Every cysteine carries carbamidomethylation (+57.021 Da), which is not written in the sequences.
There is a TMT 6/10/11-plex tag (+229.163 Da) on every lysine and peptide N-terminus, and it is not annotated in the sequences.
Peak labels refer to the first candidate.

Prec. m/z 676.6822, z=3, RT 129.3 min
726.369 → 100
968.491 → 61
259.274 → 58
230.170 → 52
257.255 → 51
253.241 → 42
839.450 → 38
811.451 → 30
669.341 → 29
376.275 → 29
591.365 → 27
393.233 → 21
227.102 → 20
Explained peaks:
mz,ion
376.275,y1 +K
591.365,y3 +SQ
393.233,b1 +Y
669.341,b3 +FE
726.369,b4 +G
839.450,b5 +L
968.491,b6 +E
811.451,a5
227.102,internal EP
230.170,whole tag
Best hit: YFEGLEPENESQK - 99%
PTMs: only the fixed ones; Molecular formula: C85[13C]8H140N18[15N]2O30; Calculated monoisotopic mass: 2027.0253 Da; Explained intensity: 73%; Bonds covered: 7 of 12; Protein: Poly [ADP-ribose] polymerase (MGAL_10B032600, A0A8B6CYA7); Residues: 607-619; Order not shown by the fragments: F2-E3, P7-E10, S11-Q12

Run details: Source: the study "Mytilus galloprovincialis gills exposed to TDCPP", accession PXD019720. The sample is from Mytilus galloprovincialis. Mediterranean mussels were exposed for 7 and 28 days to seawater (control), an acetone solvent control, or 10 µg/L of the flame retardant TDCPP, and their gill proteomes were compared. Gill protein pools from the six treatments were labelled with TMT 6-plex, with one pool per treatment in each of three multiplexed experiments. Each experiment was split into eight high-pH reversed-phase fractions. The sample: run type: fraction series; material: gills; mixed conditions: control, solvent control (acetone) and TDCPP 10 µg/L at 7 and 28 days; extract: high pH reversed-phase peptide fraction; fraction: fraction 3. Peptides were generated by digestion with trypsin. MS used: LTQ Orbitrap Elite.